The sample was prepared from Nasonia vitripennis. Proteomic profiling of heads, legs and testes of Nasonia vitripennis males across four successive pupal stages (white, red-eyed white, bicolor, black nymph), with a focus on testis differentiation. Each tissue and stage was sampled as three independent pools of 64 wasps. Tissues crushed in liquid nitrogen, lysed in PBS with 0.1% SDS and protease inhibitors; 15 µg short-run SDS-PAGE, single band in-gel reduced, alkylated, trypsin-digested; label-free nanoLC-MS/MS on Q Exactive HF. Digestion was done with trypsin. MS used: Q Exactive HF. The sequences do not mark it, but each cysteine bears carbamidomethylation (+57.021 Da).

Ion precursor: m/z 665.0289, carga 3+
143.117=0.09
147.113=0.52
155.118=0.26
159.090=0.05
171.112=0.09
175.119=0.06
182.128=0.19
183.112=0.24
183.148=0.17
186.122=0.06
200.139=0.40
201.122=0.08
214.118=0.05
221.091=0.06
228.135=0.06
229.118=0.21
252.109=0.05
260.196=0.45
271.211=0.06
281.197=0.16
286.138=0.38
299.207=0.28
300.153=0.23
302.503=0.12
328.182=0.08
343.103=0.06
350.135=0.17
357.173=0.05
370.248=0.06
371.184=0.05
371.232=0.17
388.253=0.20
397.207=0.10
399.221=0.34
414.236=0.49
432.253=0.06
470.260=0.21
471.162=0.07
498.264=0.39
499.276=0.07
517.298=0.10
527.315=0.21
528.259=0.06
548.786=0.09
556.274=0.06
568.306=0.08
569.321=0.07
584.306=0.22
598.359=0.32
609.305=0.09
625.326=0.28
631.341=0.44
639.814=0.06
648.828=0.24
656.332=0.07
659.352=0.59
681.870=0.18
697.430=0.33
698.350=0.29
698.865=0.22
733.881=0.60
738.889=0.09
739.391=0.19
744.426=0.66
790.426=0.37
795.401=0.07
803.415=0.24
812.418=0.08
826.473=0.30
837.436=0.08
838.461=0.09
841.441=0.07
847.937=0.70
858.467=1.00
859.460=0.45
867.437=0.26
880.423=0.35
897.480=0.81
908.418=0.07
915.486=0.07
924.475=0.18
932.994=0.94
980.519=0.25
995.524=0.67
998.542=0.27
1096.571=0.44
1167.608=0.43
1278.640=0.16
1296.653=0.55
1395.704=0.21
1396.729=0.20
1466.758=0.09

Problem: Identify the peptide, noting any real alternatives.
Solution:
* KAVDIAVEATHNLNEQLK: very high, 99%

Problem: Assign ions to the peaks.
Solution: {"143.117": "int(AV-CO)", "147.113": "y1", "171.112": "int(AV)", "182.128": "b2-H2O", "183.112": "b2-NH3", "200.139": "b2", "201.122": "int(DI-CO)", "228.135": "int(NL)", "229.118": "int(DI)", "252.109": "int(HN)", "260.196": "y2", "271.211": "a3", "281.197": "b3-H2O", "286.138": "int(AVD)", "299.207": "b3", "300.153": "int(DIA)", "357.173": "int(LNE)", "371.232": "y3-NH3", "388.253": "y3", "397.207": "b4-NH3", "399.221": "int(AVDI)", "414.236": "b4", "498.264": "y8²⁺", "517.298": "y4", "527.315": "b5", "548.786": "y9²⁺", "568.306": "b11²⁺", "584.306": "y10²⁺", "598.359": "b6", "625.326": "b12²⁺", "631.341": "y5", "639.814": "y11-H2O²⁺", "648.828": "y11²⁺", "659.352": "p-NH3³⁺", "681.870": "b13²⁺", "697.430": "b7", "733.881": "y13²⁺", "738.889": "b14²⁺", "744.426": "y6", "790.426": "y14²⁺", "803.415": "b15²⁺", "826.473": "b8", "841.441": "y7-NH3", "847.937": "y15²⁺", "858.467": "y7", "867.437": "b16²⁺", "897.480": "y16²⁺", "915.486": "b17-NH3²⁺", "924.475": "y17-NH3²⁺", "932.994": "y17²⁺", "995.524": "y8", "998.542": "b10", "1096.571": "y9", "1167.608": "y10", "1278.640": "y11-H2O", "1296.653": "y11", "1395.704": "y12", "1466.758": "y13"}

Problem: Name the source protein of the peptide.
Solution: Apolipophorin-III (A0A7M7G3C1), residues 164 to 181.